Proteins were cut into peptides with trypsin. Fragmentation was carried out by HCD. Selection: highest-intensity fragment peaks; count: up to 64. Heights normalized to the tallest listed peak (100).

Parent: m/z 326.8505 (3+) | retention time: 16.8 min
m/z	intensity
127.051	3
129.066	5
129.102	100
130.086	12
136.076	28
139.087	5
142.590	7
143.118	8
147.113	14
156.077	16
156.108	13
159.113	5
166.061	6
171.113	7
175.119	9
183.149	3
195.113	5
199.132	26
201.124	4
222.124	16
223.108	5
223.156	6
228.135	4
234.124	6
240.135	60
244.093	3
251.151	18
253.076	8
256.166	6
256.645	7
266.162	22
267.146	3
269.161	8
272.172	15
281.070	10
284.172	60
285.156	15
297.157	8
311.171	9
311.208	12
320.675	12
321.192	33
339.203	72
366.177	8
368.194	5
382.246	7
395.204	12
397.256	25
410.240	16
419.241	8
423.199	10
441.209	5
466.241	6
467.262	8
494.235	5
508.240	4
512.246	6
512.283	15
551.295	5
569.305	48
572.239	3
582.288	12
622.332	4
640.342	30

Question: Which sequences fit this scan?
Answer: [Gln->pyro-Glu]-QKVAGDLHK (99%)

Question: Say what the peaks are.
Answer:
| m/z | ion |
|---|---|
| 129.102 | y1-H2O |
| 339.203 | b3 |
| 284.172 | y2 |
| 240.135 | b2 |
| 569.305 | y5 |
| 321.192 | b3-H2O |
| 640.342 | y6 |
| 199.132 | y3(2+) |
| 397.256 | y3 |
| 266.162 | y2-H2O |
| 251.151 | int LH |
| 222.124 | b2-H2O |
| 410.240 | b4 |
| 512.283 | y4 |
| 285.156 | y5(2+) |
| 147.113 | y1 |
| 320.675 | y6(2+) |
| 582.288 | b6 |
| 311.208 | a3 |
| 130.086 | y1-NH3 |
| 423.199 | int GDLH |
| 366.177 | int DLH |
| 143.118 | int VA-CO |
| 467.262 | b5 |
| 256.645 | y4(2+) |
| 382.246 | a4 |
| 171.113 | int VA |
| 142.590 | y2(2+) |
| 223.156 | int LH-CO |
| 129.066 | int AG |
| 551.295 | y5-H2O |
| 223.108 | b2-NH3 |
| 622.332 | y6-H2O |
| 228.135 | int VAG |
| 267.146 | y2-NH3 |
| 244.093 | int AGD |

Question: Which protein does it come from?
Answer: Kinectin (KTN1, Q86UP2), residues 1277 to 1285.